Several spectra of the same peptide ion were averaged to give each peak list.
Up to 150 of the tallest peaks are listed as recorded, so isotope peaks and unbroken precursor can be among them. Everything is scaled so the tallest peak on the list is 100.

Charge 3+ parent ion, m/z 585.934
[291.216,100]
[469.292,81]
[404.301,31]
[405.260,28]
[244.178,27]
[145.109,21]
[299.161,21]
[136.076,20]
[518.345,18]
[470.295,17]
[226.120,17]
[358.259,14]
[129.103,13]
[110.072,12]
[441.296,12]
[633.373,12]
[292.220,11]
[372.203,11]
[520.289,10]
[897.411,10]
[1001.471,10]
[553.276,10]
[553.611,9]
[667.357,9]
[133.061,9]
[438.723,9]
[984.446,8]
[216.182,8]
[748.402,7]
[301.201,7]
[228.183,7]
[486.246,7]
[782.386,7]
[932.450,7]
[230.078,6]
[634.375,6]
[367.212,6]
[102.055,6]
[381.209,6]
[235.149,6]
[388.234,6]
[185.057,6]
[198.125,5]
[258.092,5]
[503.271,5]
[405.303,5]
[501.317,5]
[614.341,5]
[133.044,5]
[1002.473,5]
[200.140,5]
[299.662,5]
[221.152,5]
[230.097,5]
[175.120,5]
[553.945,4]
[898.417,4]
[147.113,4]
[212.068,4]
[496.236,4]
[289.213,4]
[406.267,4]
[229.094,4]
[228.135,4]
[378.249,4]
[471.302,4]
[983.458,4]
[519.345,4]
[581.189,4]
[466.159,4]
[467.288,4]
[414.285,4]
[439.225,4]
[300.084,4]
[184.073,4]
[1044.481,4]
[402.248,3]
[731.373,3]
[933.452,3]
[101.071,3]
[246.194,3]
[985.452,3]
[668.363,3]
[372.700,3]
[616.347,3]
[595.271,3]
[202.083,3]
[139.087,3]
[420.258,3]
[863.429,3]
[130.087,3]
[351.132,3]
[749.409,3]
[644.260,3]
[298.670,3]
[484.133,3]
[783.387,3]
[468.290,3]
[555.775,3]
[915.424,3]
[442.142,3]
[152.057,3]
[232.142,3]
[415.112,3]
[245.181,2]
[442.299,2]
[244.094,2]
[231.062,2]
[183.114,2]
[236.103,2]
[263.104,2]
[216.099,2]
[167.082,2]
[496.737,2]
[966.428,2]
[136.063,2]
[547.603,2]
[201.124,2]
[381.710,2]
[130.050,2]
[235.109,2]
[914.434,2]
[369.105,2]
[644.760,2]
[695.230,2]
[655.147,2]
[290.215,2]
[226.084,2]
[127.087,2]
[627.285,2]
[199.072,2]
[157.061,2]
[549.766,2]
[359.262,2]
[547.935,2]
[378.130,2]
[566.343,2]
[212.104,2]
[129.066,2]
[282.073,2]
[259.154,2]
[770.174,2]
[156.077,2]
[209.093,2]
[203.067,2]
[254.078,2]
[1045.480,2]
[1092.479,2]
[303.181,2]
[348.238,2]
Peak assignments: 291.216 -> y1 +K(itraq4); 404.301 -> y2 +I; 518.345 -> y3 +N; 633.373 -> y4 +D; 748.402 -> y5 +D; 863.429 -> y6 +D; 644.260 -> y9++ +PC(cam)S(ph); 244.178 -> b1 +(itraq4)-V; 469.292 -> b3 +PQ; 566.343 -> b4 +P; 501.317 -> y3-NH3; 616.347 -> y4-NH3; 731.373 -> y5-NH3; 932.450 -> y7-H3PO4; 1092.479 -> y8-H3PO4; 595.271 -> y9-H3PO4++; 216.182 -> a1; 441.296 -> a3; 553.276 -> parent-H3PO4+++; 198.125 -> internal PQ-CO; 200.140 -> internal NI-CO; 202.083 -> internal DN-CO; 203.067 -> internal DD-CO; 226.120 -> internal PQ; 228.135 -> internal NI; 230.078 -> internal DN; 230.097 -> internal PC(cam)-CO; 231.062 -> internal DD; 258.092 -> internal PC(cam); 655.147 -> internal PC(cam)S(ph)DD; 770.174 -> internal PC(cam)S(ph)DDD; 101.071 -> immonium Q; 133.044 -> immonium C(cam); 145.109 -> cleaved tag; 245.181 -> b1 isotope; 292.220 -> y1 isotope; 405.303 -> y2 isotope; 442.299 -> a3 isotope; 470.295 -> b3 isotope; 471.302 -> b3 2nd isotope; 519.345 -> y3 isotope; 553.611 -> parent-H3PO4+++ isotope; 553.945 -> parent-H3PO4+++ 2nd isotope; 634.375 -> y4 isotope; 644.760 -> y9++ isotope; 749.409 -> y5 isotope; 933.452 -> y7-H3PO4 isotope
Call: (itraq4)-VPQPC(cam)S(ph)DDDNIK(itraq4)
How sure: 99%
Modified residues: an iTRAQ 4-plex tag on the N-terminus, carbamidomethylation on C5, phosphorylation on S6 and an iTRAQ 4-plex tag on K12 | Explained intensity: 51% | Order not shown by the fragments: P2-Q3, C5-S6

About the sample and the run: Origin (species): Plasmodium falciparum. Fragmented using HCD.